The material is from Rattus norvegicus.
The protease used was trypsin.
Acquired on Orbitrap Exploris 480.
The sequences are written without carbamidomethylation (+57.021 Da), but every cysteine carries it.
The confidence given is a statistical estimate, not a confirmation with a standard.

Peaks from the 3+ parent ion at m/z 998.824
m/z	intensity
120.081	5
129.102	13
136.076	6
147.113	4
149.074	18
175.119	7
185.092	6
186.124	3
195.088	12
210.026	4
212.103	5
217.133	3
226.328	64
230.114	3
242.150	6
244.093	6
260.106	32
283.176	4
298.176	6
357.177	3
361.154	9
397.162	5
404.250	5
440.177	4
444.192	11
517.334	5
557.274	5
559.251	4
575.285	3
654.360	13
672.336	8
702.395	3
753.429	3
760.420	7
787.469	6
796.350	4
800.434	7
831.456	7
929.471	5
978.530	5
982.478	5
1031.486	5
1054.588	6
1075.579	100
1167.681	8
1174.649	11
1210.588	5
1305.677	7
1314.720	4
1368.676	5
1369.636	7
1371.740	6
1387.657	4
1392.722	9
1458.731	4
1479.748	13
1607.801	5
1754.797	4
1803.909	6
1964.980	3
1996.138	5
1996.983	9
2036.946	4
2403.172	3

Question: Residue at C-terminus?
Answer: That is lysine (K).

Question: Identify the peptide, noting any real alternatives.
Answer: MQTTIQDNVENLQSSMVPFANELKEK
Match confidence: almost certain, 99%

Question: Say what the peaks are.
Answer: 120.081 immonium F, 129.102 y1-18, 147.113 y1, 212.103 internal QT-18, 230.114 internal QT, 242.150 internal IQ, 244.093 internal QD, 260.106 b2, 357.177 internal IQD, 361.154 b3, 404.250 y3, 444.192 b4-18, 517.334 y4, 557.274 b5-18, 559.251 internal PFANE, 575.285 b5, 672.336 internal PFANEL, 760.420 y6, 831.456 y7, 978.530 y8, 1031.486 b9, 1075.579 y9, 1174.649 y10, 1210.588 y21^2+, 1305.677 y11, 1369.636 b12-18, 1387.657 b12, 1392.722 y12, 1479.748 y13, 1607.801 y14, 2403.172 y21-17

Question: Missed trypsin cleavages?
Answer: Yes; the enzyme missed 1, after K24.

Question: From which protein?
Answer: Apolipoprotein A-IV (Apoa4, P02651), residues 164 to 189.